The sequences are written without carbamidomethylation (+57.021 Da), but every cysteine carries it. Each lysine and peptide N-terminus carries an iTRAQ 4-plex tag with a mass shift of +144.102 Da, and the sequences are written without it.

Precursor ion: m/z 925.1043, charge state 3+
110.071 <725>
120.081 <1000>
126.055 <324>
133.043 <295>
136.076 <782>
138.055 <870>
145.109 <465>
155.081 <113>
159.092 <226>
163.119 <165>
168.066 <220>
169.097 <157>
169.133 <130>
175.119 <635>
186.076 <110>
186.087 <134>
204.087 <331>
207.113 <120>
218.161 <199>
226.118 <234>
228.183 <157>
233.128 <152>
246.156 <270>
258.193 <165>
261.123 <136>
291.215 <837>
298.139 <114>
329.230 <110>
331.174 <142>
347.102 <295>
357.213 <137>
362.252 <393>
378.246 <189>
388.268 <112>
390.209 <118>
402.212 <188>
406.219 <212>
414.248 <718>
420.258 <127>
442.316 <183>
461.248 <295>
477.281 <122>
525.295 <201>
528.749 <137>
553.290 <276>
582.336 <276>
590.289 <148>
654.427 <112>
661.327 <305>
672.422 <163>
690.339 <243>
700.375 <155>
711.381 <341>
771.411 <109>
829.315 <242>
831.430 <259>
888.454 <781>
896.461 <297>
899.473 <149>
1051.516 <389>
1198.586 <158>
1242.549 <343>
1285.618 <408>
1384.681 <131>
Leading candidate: TPAPAEGQCADFVSFYGGLAEASQR (99%)
PTMs: only the fixed ones
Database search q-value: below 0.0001
Protein match: Malonyl-CoA decarboxylase, mitochondrial (Mlycd, Q99J39)
Residues: 59-83
Taxon: Mus musculus
Assignments: 175.119 -> y1 | 390.209 -> y3 | 461.248 -> y4 | 590.289 -> y5 | 661.327 -> y6 | 831.430 -> y8 | 888.454 -> y9 | 1051.516 -> y10 | 1198.586 -> y11 | 1285.618 -> y12 | 1384.681 -> y13 | 246.156 -> b1 | 414.248 -> b3 | 582.336 -> b5 | 711.381 -> b6 | 896.461 -> b8 | 1242.549 -> b11 | 218.161 -> a1 | 169.097 -> PA internal | 186.087 -> GQ internal | 298.139 -> PAE internal | 347.102 -> CAD internal | 120.081 -> Imm-F | 133.043 -> Imm-C(cam) | 136.076 -> Imm-Y | 145.109 -> tag ion

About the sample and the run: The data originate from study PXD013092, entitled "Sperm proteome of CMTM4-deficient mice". Sample organism: Mus musculus. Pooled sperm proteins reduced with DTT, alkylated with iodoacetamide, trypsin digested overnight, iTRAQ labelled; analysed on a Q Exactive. Proteins were digested with trypsin. Acquisition was done on Q Exactive.